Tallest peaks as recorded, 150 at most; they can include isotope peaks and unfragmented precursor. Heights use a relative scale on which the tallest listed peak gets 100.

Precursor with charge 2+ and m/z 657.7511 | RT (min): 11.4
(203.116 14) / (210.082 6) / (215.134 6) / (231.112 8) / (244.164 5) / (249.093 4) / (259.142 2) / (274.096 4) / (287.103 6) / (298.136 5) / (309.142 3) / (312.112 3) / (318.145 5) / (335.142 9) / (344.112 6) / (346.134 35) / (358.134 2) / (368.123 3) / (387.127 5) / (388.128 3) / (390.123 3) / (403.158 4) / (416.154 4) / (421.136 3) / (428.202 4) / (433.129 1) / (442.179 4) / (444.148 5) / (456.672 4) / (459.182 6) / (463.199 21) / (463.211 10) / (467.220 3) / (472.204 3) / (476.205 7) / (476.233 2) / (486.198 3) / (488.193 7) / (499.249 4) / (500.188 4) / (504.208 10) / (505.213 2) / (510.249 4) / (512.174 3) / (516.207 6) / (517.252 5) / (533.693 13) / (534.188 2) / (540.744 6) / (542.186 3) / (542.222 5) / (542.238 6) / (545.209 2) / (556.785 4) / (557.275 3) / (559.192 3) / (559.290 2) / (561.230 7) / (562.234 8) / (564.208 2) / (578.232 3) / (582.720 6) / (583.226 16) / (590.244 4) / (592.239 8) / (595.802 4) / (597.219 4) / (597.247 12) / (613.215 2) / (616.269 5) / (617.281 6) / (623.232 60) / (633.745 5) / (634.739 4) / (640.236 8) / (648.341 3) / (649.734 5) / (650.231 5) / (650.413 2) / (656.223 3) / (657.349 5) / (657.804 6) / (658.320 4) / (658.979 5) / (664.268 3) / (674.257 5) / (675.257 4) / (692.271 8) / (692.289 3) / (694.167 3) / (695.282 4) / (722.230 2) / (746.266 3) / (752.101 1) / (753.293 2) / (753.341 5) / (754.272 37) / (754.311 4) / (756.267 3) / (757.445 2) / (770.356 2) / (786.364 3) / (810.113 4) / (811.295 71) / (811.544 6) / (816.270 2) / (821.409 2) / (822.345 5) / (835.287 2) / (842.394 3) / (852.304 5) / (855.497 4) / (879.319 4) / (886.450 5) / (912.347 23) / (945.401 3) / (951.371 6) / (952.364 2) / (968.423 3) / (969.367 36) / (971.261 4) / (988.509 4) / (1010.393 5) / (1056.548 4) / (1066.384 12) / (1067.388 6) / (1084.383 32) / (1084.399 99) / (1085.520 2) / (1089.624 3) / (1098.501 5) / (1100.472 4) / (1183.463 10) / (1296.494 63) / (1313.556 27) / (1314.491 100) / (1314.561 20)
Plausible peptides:
  MVDGTGMC(cam)GAC(cam)R (99%)
Modifications: carbamidomethylation on C8 and carbamidomethylation on C11
Chemical formula: C48H83N17O18S4
Calculated monoisotopic mass: 1313.4985 Da
Precursor mass error: -8.2 ppm
Intensity explained: 49%
Cleavages seen: 9 of 11
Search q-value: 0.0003
Precursor neutral mass: 1313.488 Da
Specificity: one end was not made by the enzyme
Matched peaks: 231.112 -> b2; 318.145 -> a3; 335.142 -> y2; 403.158 -> b4; 456.672 -> y8++; 463.211 -> y4; 486.198 -> b5-H2O; 504.208 -> b5; 505.213 -> b5 M+1; 533.693 -> y10-H2O++; 534.188 -> y10-NH3++; 561.230 -> b6; 583.226 -> y11-H2O++; 592.239 -> y11++; 623.232 -> y5; 674.257 -> b7-H2O; 692.271 -> b7; 754.272 -> y6; 811.295 -> y7; 852.304 -> b8; 912.347 -> y8; 951.371 -> y9-H2O; 969.367 -> y9; 1066.384 -> y10-H2O; 1067.388 -> y10-H2O M+1; 1084.399 -> y10; 1183.463 -> y11; 1314.491 -> precursor

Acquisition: Cleavage enzyme: trypsin.